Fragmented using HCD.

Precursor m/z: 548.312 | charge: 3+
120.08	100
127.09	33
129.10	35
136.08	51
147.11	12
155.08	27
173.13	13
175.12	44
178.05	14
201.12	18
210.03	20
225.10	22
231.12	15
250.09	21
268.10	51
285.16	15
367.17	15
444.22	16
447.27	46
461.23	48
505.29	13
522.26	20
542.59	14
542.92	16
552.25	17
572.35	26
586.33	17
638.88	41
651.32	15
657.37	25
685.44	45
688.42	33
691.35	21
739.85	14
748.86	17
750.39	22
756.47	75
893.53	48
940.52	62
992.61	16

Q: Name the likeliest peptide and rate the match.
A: (carb)-SHVGAGVVHAINAIVR (very high)

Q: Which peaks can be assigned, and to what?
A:
175.12,y1+
572.35,y5+
685.44,y6+
756.47,y7+
893.53,y8+
447.27,y8++
992.61,y9+
638.88,y13++
688.42,y14++
268.10,b2+
367.17,b3+
552.25,b6+
651.32,b7+
750.39,b8+
250.09,b2-H2O+
285.16,internal VGAG

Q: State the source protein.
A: Collagen alpha-2(VI) chain (COL6A2, P12110), residues 915 to 930.

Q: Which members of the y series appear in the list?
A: y1, y5, y6, y7, y8, y9, y13 and y14.

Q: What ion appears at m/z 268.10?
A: m/z 268.10 corresponds to b2+, i.e. the first 2 residues (SH), charge 1+.